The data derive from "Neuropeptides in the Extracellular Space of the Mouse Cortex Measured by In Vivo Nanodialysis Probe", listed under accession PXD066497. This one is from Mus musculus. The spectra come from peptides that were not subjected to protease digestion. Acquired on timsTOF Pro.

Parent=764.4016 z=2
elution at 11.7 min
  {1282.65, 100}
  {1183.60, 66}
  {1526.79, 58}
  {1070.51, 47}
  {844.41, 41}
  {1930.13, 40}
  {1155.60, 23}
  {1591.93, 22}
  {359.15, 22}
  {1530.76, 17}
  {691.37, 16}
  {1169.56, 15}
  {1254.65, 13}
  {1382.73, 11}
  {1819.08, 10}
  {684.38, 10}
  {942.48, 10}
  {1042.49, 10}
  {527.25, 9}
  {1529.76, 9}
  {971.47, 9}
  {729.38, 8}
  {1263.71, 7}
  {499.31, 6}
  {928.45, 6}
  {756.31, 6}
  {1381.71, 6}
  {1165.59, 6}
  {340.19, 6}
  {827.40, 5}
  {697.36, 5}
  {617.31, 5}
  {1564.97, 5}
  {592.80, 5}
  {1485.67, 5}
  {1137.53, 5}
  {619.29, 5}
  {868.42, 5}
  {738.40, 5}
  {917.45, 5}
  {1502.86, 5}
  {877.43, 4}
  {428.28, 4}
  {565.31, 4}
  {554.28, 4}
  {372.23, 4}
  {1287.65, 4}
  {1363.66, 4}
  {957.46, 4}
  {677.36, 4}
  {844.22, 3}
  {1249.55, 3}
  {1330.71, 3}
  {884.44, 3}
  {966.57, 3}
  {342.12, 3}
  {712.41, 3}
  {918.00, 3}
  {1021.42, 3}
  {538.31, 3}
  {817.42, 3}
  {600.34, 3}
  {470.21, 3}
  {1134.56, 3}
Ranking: {"SKRDIEDPEIVVQ": "99%"}
Calculated mass: 1526.7940 Da | Error: -3.5 ppm | Taxon: Mus musculus | Measured neutral mass: 1526.789 Da | Order not shown by the fragments: S1-R3, D4-I5, P8-E9
Explained peaks:
| m/z | ion |
|---|---|
| 372.23 | b3 |
| 527.25 | b9-17^2 |
| 600.34 | b5 |
| 684.38 | y6 |
| 691.37 | b12^2 |
| 729.38 | b6 |
| 827.40 | b7-17 |
| 844.41 | b7 |
| 928.45 | y8 |
| 1070.51 | b9 |
| 1165.59 | b10-18 |
| 1183.60 | b10 |
| 1254.65 | a11 |
| 1282.65 | b11 |
| 1381.71 | b12 |